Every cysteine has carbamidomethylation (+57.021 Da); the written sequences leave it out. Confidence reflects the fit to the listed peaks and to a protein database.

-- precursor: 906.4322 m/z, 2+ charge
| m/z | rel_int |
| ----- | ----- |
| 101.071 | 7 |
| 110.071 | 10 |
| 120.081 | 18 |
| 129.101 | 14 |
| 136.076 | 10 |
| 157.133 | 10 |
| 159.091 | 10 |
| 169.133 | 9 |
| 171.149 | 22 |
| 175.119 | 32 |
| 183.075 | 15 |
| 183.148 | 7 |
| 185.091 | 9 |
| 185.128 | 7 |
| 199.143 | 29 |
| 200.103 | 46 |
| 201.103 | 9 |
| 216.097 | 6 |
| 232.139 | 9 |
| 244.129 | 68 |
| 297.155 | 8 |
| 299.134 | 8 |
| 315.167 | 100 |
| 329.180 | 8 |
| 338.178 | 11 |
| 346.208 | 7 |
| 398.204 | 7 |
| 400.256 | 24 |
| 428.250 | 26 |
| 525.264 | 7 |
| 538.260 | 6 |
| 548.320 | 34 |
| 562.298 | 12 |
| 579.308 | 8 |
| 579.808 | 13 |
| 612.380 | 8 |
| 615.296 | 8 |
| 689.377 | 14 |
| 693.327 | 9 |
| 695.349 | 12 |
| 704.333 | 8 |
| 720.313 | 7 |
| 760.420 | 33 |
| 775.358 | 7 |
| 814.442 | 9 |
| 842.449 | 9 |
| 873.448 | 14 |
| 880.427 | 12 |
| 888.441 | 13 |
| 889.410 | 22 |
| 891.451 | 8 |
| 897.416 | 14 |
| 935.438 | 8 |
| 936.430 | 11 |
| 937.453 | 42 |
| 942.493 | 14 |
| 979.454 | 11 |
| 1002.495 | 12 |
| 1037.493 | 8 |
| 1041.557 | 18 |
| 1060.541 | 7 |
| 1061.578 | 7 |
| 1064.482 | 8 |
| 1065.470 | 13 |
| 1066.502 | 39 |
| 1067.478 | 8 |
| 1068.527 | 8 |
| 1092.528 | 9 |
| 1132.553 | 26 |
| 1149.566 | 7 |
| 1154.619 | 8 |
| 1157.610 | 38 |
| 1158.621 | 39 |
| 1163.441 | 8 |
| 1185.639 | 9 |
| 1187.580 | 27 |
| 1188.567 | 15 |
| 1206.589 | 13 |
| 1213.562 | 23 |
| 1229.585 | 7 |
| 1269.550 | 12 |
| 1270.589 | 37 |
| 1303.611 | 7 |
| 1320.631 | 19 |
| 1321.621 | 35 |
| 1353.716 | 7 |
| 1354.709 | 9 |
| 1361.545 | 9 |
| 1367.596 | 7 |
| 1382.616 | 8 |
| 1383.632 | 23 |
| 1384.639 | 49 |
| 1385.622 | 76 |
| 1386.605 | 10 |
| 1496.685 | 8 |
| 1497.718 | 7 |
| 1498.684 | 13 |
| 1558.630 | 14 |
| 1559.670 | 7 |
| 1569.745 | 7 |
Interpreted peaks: {"101.071": "immonium Q", "120.081": "immonium F", "136.076": "immonium Y", "175.119": "y1", "244.129": "b3", "297.155": "b4-H2O", "315.167": "b4", "338.178": "y2", "400.256": "a5", "428.250": "b5", "525.264": "b6-NH3", "548.320": "y4", "695.349": "y5", "880.427": "y7", "937.453": "y8", "1002.495": "y9-CH4SO", "1066.502": "y9", "1149.566": "y10-CH4SO", "1206.589": "y11-CH4SO", "1213.562": "y10", "1270.589": "y11", "1320.631": "y12-CH4SO", "1367.596": "y12-NH3", "1384.639": "y12", "1497.718": "y13"}
Suggested sequence: SGVAINGFEGGQM(ox)PIYR
Match confidence: strong
Molecular formula: C79H122N22O25S; Error: -9.6 ppm; Matched intensity: 38%; Cleavages seen: 12 of 16; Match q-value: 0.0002; Measured neutral mass: 1810.850 Da; Order not shown by the fragments: S1-V3, G11-Q12, P14-I15

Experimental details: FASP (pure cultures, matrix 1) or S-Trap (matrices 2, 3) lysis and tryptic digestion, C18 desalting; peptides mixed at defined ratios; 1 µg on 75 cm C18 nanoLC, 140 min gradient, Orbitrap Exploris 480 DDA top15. The peptides come from proteins digested with trypsin. Fragmentation was carried out by HCD, with Orbitrap Exploris 480 as the instrument.